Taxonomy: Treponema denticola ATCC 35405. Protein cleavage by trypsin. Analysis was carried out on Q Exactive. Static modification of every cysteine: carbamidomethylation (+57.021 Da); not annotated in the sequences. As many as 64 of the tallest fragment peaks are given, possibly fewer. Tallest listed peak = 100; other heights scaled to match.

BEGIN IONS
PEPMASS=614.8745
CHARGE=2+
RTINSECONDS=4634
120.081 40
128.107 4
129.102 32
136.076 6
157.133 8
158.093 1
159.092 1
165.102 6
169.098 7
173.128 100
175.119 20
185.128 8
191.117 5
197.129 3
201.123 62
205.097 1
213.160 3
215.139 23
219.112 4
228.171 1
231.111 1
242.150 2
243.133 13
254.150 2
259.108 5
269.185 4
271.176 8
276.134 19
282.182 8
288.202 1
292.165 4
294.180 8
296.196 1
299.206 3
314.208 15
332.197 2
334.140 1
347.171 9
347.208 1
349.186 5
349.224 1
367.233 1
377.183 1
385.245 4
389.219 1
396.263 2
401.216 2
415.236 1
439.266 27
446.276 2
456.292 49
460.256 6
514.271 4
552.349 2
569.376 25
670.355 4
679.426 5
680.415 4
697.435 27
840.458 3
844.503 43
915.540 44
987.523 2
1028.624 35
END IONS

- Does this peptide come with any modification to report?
  None.

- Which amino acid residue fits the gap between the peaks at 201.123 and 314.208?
  Between the peaks lies a gap of 113.085, matching leucine or isoleucine (L/I), for which the residue mass is 113.084.

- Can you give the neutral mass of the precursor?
  1227.734 Da, i.e. (m/z − 1.00728) × 2.

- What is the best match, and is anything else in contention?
  TVLAFQIPAIR - high

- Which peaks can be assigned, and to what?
  immonium F	120.081
int(LA-CO)	157.133
y1-NH3	158.093
int(PA)	169.098
a2	173.128
y1	175.119
int(LA)	185.128
int(AF-CO)	191.117
b2	201.123
int(VL)	213.160
int(AF)	219.112
int(QI)	242.150
y2-NH3	271.176
int(FQ)	276.134
int(IPA)	282.182
y2	288.202
b3-H2O	296.196
b3	314.208
int(LAF)	332.197
int(AFQ)	347.171
y6^2+	349.224
b4-H2O	367.233
b4	385.245
int(FQI)	389.219
y4-NH3	439.266
y4	456.292
int(LAFQ)	460.256
y5-NH3	552.349
y5	569.376
y6-NH3	680.415
y6	697.435
y7	844.503
y8	915.540
y9	1028.624